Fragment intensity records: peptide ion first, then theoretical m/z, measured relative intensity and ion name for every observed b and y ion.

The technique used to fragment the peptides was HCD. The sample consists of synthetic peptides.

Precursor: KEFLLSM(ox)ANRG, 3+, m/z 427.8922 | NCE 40
(232.140 7) (y2)
(258.145 28) (b2)
(282.632 2) (y5++)
(326.148 1) (y6++)
(346.183 31) (y3)
(405.213 21) (b3)
(417.220 100) (y4)
(518.297 39) (b4)
(564.256 13) (y5)
(631.381 6) (b5)
(651.288 16) (y6)
(718.413 1) (b6)
(764.372 1) (y7)

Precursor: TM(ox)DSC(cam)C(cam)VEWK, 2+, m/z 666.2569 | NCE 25
(147.113 15) (y1)
(249.090 41) (b2)
(333.192 34) (y2)
(364.117 15) (b3)
(451.149 7) (b4)
(462.235 21) (y3)
(542.215 1) (y8++)
(561.303 6) (y4)
(611.180 3) (b5)
(615.733 16) (y9++)
(721.334 11) (y5)
(771.211 2) (b6)
(870.279 5) (b7)
(881.364 18) (y6)
(968.396 26) (y7)
(999.322 10) (b8)
(1083.423 100) (y8)
(1185.401 4) (b9)
(1230.459 4) (y9)

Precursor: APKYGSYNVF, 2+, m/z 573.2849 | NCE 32
(166.086 64) (y1)
(169.097 14) (b2)
(259.142 1) (b5++)
(265.155 21) (y2)
(297.192 11) (b3)
(379.198 1) (y3)
(384.190 3) (b7++)
(441.211 26) (b8++)
(460.255 12) (b4)
(490.745 5) (b9++)
(517.277 6) (b5)
(537.766 2) (y9++)
(604.309 12) (b6)
(629.293 1) (y5)
(767.372 35) (b7)
(849.378 1) (y7)
(881.415 100) (b8)
(977.473 5) (y8)
(980.484 15) (b9)
(1074.526 1) (y9)

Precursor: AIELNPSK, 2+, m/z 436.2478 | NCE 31
(147.113 19) (y1)
(185.128 31) (b2)
(234.145 4) (y2)
(314.171 5) (b3)
(331.198 48) (y3)
(400.729 3) (y7++)
(445.241 16) (y4)
(558.325 22) (y5)
(687.367 100) (y6)

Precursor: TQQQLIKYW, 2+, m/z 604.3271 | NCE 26
(205.097 51) (y1)
(230.114 98) (b2)
(358.172 23) (b3)
(361.715 1) (y5++)
(368.160 80) (y2)
(420.751 2) (b7++)
(486.231 22) (b4)
(489.774 15) (y7++)
(496.255 100) (y3)
(502.282 8) (b8++)
(553.803 6) (y8++)
(599.315 47) (b5)
(609.340 42) (y4)
(712.399 50) (b6)
(722.424 30) (y5)
(840.494 10) (b7)
(850.482 32) (y6)
(978.541 68) (y7)
(1003.557 48) (b8)